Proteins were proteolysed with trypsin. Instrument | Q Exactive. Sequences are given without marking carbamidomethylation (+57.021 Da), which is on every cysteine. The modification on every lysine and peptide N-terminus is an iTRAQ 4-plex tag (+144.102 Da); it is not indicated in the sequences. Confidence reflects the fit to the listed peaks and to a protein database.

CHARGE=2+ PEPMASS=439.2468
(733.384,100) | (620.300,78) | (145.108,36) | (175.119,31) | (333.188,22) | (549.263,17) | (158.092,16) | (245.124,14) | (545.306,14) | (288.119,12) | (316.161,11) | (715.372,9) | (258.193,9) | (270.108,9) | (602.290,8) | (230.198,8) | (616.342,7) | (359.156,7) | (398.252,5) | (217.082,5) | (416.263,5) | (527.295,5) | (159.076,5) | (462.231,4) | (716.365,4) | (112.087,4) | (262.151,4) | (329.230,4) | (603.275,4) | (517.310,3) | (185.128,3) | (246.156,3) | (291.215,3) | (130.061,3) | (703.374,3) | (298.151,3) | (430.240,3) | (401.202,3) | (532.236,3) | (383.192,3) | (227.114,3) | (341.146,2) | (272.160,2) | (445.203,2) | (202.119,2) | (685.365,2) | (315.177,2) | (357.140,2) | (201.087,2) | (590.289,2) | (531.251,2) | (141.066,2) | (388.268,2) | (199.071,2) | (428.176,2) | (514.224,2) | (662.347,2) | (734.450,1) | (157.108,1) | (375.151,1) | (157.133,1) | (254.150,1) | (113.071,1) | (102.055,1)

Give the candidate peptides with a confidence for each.
- IASEASR (prob. 0.99)

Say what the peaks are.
{"y6": 620.300, "cleaved tag": 145.108, "y1": 175.119, "y3": 333.188, "y5": 549.263, "y1-NH3": 158.092, "y2-NH3": 245.124, "b4": 545.306, "internal ASE": 288.119, "y3-NH3": 316.161, "b1": 258.193, "internal ASE-H2O": 270.108, "y6-H2O": 602.290, "a1": 230.198, "b5": 616.342, "internal ASEA": 359.156, "b3-H2O": 398.252, "internal SE": 217.082, "b3": 416.263, "b4-H2O": 527.295, "internal AS": 159.076, "y4": 462.231, "imm. R-NH3": 112.087, "y2": 262.151, "b2": 329.230, "y6-NH3": 603.275, "a4": 517.310, "b6": 703.374, "parent-H2O++": 430.240, "y5-NH3": 532.236, "y4-NH3": 445.203, "b6-H2O": 685.365, "y3-H2O": 315.177, "internal EA": 201.087, "y5-H2O": 531.251, "internal AS-H2O": 141.066, "a3": 388.268, "internal SE-H2O": 199.071, "y1-H2O": 157.108, "internal SEAS": 375.151, "imm. E": 102.055}

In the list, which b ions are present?
b1, b2, b3, b4, b5 and b6.

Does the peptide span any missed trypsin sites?
No missed sites.

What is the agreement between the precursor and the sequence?
The error is +0.4 ppm, given a calculated m/z of 439.2466.

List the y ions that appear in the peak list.
y1, y2, y3, y4, y5 and y6.